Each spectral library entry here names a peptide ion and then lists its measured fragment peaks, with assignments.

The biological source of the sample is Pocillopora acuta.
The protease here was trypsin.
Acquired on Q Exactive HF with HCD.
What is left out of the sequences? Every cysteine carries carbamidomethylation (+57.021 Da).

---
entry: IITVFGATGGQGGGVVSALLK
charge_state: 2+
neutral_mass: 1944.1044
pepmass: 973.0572
mass_to_charge: [1371.761, 1142.656, 310.212, 1243.702, 1518.833, 328.223, 244.093, 136.076, 900.555, 227.175, 409.281, 531.351, 199.180, 358.133, 1085.640, 1473.749, 201.123, 147.113, 1314.745, 175.119, 630.418, 263.107, 183.149, 173.128, 212.103, 260.196, 197.129, 211.144, 1097.515, 215.139, 759.433, 228.134, 458.244, 571.330, 296.197, 937.455, 1101.580, 242.150, 988.495, 901.571]
i: [9999, 9550, 9179, 8178, 7055, 6952, 6718, 6249, 5917, 5903, 5165, 5063, 4772, 3833, 3779, 3696, 3613, 3474, 3142, 3047, 3008, 2863, 2688, 2654, 2400, 2396, 2391, 2383, 2370, 2368, 2287, 2136, 2004, 1987, 1902, 1870, 1866, 1859, 1857, 1841]
annotation: ["y16", "y13", "b3-H2O", "y14", "y17", "b3", null, null, "y10", "b2", "b4-H2O", "y5", "a2", null, "y12", null, "internal-TV", "y1", "y15", null, "y6", null, null, "internal-TV-CO", null, "y2", "internal-IT-H2O", null, null, "internal-IT", null, null, null, null, null, null, null, null, null, null]
Certainty: confident, 99%

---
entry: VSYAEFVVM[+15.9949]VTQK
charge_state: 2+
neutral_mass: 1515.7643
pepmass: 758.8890
mass_to_charge: [136.076, 129.102, 120.081, 721.391, 332.160, 967.526, 1145.596, 820.461, 1096.571, 622.321, 1258.688, 147.113, 376.223, 901.357, 1032.570, 237.135, 110.071, 945.482, 903.540, 1094.621, 175.119, 1167.612, 512.297, 235.107, 201.087, 657.398, 187.108, 475.291, 207.112, 201.123, 830.456, 1257.684, 738.302, 1103.615, 322.139, 173.129, 588.325, 1058.576, 756.474, 244.165]
i: [9999, 3393, 2883, 2607, 2248, 2174, 2107, 1920, 1738, 1727, 1699, 1689, 1571, 1506, 1496, 1468, 1457, 1431, 1344, 1328, 1326, 1260, 1251, 1247, 1079, 1079, 1030, 1021, 965, 959, 949, 940, 912, 911, 895, 888, 887, 876, 865, 851]
annotation: ["imm(Y)", "y1-H2O", "imm(F)", "y6", "b3-H2O", "y8", null, "y7", "y9", "y5", null, "y1", "y3", null, "y9-CH4SO", null, null, null, null, null, null, "y10", null, "internal-YA", "internal-AE", "y6-CH4SO", "b2", "y4", "internal-YA-CO", "internal-VT", null, null, null, "y10-CH4SO", "internal-SYA", "internal-VT-CO", null, null, null, null]
Certainty: confident, 99%

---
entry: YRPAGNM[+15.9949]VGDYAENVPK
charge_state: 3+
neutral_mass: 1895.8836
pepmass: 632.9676
mass_to_charge: [659.327, 992.465, 403.685, 1175.569, 136.076, 244.166, 806.364, 422.203, 706.338, 793.427, 169.097, 792.921, 950.420, 693.404, 398.710, 657.363, 226.155, 147.113, 843.398, 251.068, 282.183, 820.411, 320.171, 175.118, 693.061, 822.430, 304.097, 742.359, 303.144, 693.730, 935.439, 714.366, 844.413, 141.102, 408.207, 942.461, 371.684, 330.167, 690.307, 242.186]
i: [9999, 8529, 8041, 7670, 7245, 6513, 6352, 5156, 5102, 4843, 4362, 4079, 3974, 3606, 3437, 3071, 3020, 2881, 2876, 2807, 2798, 2447, 2446, 2350, 2201, 2198, 2101, 2098, 2097, 2033, 1996, 1943, 1910, 1897, 1865, 1863, 1832, 1804, 1755, 1667]
annotation: ["b6", "y9", "b7++", null, "imm(Y)", "y2", "b7", null, null, null, "internal-PA", null, null, null, null, "y6", "y2-H2O", "y1", null, null, null, "y7", "b2", null, null, null, null, "b7-CH4SO", "b2-NH3", null, "y8", null, null, "internal-PA-CO", null, null, null, "b6++", null, null]
Certainty: confident, 99%